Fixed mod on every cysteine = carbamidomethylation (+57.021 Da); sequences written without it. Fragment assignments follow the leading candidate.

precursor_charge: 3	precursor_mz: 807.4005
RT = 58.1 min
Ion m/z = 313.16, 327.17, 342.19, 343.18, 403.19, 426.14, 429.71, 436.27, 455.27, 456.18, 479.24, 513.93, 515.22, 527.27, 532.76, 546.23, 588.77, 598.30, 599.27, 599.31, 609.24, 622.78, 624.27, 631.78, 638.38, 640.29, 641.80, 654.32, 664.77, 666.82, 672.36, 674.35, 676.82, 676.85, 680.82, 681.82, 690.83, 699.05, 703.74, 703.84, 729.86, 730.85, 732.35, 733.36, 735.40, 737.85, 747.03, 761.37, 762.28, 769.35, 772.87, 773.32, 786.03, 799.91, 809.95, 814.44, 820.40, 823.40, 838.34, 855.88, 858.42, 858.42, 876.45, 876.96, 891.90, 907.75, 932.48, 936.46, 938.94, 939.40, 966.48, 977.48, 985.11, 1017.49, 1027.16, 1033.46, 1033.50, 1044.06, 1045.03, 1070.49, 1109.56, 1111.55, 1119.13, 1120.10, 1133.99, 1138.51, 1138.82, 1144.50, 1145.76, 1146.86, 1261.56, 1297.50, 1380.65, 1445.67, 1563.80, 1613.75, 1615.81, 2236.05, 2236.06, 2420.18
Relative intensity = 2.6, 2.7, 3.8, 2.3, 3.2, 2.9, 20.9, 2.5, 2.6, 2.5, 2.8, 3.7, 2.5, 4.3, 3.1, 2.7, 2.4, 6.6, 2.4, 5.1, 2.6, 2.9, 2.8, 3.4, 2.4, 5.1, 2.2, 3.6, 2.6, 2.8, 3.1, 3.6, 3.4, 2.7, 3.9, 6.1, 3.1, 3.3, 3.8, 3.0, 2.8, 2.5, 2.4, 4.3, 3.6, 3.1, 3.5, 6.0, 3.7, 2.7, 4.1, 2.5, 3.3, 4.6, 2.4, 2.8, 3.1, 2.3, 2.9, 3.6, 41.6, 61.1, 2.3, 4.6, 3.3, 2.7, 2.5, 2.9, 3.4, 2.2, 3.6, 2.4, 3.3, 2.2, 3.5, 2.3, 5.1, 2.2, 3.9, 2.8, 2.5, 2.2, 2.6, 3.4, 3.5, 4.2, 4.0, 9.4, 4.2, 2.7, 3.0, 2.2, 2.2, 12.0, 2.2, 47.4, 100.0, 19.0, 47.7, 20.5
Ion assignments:
429.71 → y8++
455.27 → int(IPML)
479.24 → y9++
527.27 → y5
598.30 → y6
681.82 → b13++
732.35 → b14++
761.37 → y7
772.87 → b15-H2O++
855.88 → y16++
858.42 → y8
938.94 → b18-NH3++
1445.67 → b14-H2O
2236.06 → y21
2420.18 → parent
Sequences that fit:
* AIPMLLAHGNNDDTVPYAAGSHR, 0.90
Modified residues: none | Mass error: +3.9 ppm | Matched intensity: 31% | Cleavages seen: 8 of 22 | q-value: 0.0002 | Species: Flavobacterium johnsoniae | Stretches of unproven order: A1-I2, P3-A7, H8-D13, A19-R23

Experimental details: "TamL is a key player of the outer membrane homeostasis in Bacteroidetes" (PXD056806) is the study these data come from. The sample material stems from Flavobacterium johnsoniae. Sample details: medium: CYE medium. Proteins were proteolysed with trypsin. For these measurements the instrument was timsTOF Pro.